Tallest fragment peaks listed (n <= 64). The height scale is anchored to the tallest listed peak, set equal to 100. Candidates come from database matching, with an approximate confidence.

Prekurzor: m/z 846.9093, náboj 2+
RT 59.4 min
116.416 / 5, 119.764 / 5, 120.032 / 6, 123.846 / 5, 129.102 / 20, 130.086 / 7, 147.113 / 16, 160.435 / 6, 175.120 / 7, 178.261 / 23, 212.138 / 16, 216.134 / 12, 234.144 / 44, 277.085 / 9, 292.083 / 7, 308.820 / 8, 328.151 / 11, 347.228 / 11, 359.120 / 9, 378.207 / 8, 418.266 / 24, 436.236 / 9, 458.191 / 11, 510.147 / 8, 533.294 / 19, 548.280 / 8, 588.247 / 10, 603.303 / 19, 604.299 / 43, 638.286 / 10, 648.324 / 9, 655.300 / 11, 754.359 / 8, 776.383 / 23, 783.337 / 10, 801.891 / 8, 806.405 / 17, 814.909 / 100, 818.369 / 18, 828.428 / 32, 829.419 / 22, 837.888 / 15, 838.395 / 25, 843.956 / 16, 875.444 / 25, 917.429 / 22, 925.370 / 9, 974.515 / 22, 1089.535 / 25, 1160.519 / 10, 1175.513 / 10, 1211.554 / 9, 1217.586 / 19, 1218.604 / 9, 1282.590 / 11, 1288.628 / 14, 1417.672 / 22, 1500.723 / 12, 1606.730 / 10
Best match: KM[Oxidation]EAQDVVQDDALSK - 99%
Chemical formula: C69H117N19O28S | Theoretical neutral mass: 1691.8036 Da | Matched intensity: 64% | Cleavages seen: 13 of 14
Fragment matches: 814.909: prec-CH4SO^2+; 234.144: y(2); 838.395: prec-NH3^2+; 1089.535: y(10); 875.444: y(8); 418.266: y(4); 776.383: y(7); 1417.672: y(13); 974.515: y(9); 917.429: b(8); 129.102: y(1)-H2O; 1217.586: y(11); 533.294: y(5); 818.369: b(7); 147.113: y(1); 212.138: b(2)-CH4SO; 837.888: prec-H2O^2+; 1288.628: y(12); 216.134: y(2)-H2O; 1500.723: y(14)-CH4SO; 655.300: b(6)-CH4SO; 347.228: y(3); 1282.590: b(12)-CH4SO; 458.191: internal-VQDD; 1160.519: b(10); 638.286: b(11)^2+; 1211.554: b(11)-CH4SO; 359.120: internal-QDD; 648.324: y(6); 277.085: internal-M[Oxidation]E; 130.086: y(1)-NH3

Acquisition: Sample details: organism: Saccharomyces cerevisiae. The protease used was trypsin. Note that fragmentation was by HCD.